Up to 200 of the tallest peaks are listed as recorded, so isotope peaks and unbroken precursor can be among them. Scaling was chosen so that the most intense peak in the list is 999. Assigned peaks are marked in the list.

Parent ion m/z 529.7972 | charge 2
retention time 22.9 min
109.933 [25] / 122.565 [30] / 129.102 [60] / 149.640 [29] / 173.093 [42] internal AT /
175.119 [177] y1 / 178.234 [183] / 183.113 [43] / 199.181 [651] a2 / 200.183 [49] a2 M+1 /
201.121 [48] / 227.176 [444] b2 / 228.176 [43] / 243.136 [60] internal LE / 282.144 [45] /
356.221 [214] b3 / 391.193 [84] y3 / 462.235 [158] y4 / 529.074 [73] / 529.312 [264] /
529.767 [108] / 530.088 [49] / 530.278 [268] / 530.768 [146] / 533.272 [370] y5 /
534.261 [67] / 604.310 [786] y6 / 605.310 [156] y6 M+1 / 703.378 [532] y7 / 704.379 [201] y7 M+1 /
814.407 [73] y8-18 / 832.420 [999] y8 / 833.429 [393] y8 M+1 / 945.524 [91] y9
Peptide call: LLEVAAATDR
Confidence: 99%
Elemental formula: C45H79N13O16
Backbone bonds with an ion: 8 of 9
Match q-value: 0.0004
Residues the ladder does not order: T8-D9

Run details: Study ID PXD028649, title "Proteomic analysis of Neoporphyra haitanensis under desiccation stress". The origin of the sample is Pyropia haitanensis. Experimental condition: material: thalli; treatment: hydrated (control). Digested with trypsin. The peptide ions were fragmented by HCD; the mass spectrometer was Orbitrap Fusion Lumos.